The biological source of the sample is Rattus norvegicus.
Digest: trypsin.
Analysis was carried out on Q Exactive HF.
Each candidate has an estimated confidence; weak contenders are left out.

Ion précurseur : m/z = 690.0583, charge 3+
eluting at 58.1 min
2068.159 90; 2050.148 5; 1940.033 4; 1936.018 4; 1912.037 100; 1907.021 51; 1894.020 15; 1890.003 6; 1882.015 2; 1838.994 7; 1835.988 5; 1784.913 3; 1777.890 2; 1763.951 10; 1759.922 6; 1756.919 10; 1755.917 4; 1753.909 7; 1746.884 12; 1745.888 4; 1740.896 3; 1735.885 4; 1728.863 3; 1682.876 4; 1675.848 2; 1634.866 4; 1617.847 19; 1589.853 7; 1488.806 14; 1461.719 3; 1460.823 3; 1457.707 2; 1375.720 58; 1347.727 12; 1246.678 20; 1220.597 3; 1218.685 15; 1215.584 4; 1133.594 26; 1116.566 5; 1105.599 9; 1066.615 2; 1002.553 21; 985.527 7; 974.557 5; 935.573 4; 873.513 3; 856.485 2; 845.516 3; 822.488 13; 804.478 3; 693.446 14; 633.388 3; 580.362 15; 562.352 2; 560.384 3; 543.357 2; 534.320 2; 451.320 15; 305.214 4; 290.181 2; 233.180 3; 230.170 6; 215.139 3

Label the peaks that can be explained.
whole tag 305.214; y1 451.320; b2-NH3 543.357; b2 560.384; y2-H2O 562.352; y2 580.362; y3 693.446; y4-H2O 804.478; y4 822.488; a5 845.516; b5-NH3 856.485; b5 873.513; y5 935.573; a6 974.557; b6-NH3 985.527; b6 1002.553; y6 1066.615; a7 1105.599; b7-NH3 1116.566; b7 1133.594; a8 1218.685; b8 1246.678; a9 1347.727; b9 1375.720; b10 1488.806; a11 1589.853; b11 1617.847; precursor 2068.159

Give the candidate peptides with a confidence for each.
[TMTpro]-VRPSEEMIELEK[TMTpro]
Posterior probability: 0.99

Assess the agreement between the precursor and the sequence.
The m/z should be 690.0583 in theory, so the error is 0.0 ppm.

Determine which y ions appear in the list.
y1, y2, y3, y4, y5 and y6.

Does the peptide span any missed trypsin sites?
No.

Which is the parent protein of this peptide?
A-kinase anchor protein 2 (Akap2, Q5U301), residues 209 to 220 (shared; other genes: 2).